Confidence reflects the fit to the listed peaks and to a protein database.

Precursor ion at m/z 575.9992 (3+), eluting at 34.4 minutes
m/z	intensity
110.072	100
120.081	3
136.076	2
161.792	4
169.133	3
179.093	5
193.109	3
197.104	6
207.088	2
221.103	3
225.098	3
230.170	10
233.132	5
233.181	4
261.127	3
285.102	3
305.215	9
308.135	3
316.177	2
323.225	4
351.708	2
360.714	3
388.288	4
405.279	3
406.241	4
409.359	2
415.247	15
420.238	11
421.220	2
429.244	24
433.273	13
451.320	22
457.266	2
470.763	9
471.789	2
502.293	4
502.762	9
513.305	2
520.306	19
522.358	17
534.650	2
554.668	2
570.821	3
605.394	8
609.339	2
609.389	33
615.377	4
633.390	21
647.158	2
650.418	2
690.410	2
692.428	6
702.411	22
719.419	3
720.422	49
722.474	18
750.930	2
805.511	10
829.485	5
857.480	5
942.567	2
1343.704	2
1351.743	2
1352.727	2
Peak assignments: y1 at 451.320, y2 at 522.358, y3 at 609.389, y4 at 722.474, b1 at 433.273, b2 at 520.306, b3 at 633.390, b4 at 720.422, b5 at 857.480, b5^2 at 429.244, b6^2 at 502.762, y5-CH4SO at 805.511, y6-CH4SO at 942.567, b2-H2O at 502.293, b3-H2O at 615.377, b4-H2O at 702.411, b5-H2O^2 at 420.238, a1 at 405.279, a3 at 605.394, a4 at 692.428, a5 at 829.485, prec-CH4SO^3 at 554.668, int. SH-CO at 197.104, int. SH-H2O at 207.088, int. SH at 225.098, int. M(+15.99)L-CO at 233.132, int. M(+15.99)L at 261.127, int. HM(+15.99) at 285.102, immonium H at 110.072, cleaved tag at 305.215
Top hit: (+304.21)-QSLSHM(+15.99)LSAK(+304.21)
Certainty: 99%
Alternative assignments: none close
Calculated mass: 1724.9740 Da; Share of listed intensity explained: 79%; Source protein: Coatomer subunit beta (COPB1, P53618); Protein positions: 637-646

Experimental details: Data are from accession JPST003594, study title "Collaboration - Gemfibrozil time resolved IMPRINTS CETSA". The sample originates from Homo sapiens. Cleaved with trypsin. Instrument: Q Exactive (fragmentation by HCD).